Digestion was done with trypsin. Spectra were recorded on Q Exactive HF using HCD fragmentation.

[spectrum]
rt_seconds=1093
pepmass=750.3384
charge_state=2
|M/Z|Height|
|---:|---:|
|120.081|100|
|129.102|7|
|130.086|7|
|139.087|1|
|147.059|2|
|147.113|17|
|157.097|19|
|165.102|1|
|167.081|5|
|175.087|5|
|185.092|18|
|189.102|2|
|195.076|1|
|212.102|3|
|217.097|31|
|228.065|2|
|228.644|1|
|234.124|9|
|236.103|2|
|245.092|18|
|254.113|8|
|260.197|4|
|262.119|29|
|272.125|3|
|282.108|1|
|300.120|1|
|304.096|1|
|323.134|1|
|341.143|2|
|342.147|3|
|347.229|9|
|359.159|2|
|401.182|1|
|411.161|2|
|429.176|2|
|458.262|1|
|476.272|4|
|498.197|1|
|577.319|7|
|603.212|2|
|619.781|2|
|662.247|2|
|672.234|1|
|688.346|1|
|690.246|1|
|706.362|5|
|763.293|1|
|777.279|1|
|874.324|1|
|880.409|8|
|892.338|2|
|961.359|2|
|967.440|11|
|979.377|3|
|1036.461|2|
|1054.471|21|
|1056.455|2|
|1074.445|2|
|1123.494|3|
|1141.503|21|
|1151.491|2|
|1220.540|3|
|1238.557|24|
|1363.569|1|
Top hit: FNPSSSC(pam)ETESIK
Estimated confidence: probable, 90%
Mods: propionamide on C7
Precursor mass error: +0.8 ppm
Backbone bonds with an ion: 11 of 12
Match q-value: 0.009
Residues the ladder does not order: F1-N2
Fragment assignments: 120.081 immonium F; 129.102 y1-18; 130.086 y1-17; 147.113 y1; 157.097 int PS-28; 167.081 int PS-18; 185.092 int PS; 212.102 int NP; 234.124 a2; 245.092 b2-17; 254.113 int PSS-18; 260.197 y2; 262.119 b2; 272.125 int PSS; 304.096 int C(pam)E; 342.147 b3-17; 347.229 y3; 359.159 int PSSS; 429.176 b4-17; 458.262 y4-18; 476.272 y4; 577.319 y5; 619.781 y11(2+); 662.247 int PSSSC(pam)E; 688.346 y6-18; 706.362 y6; 880.409 y7; 967.440 y8; 1036.461 y9-18; 1054.471 y9; 1123.494 y10-18; 1141.503 y10; 1220.540 y11-18; 1238.557 y11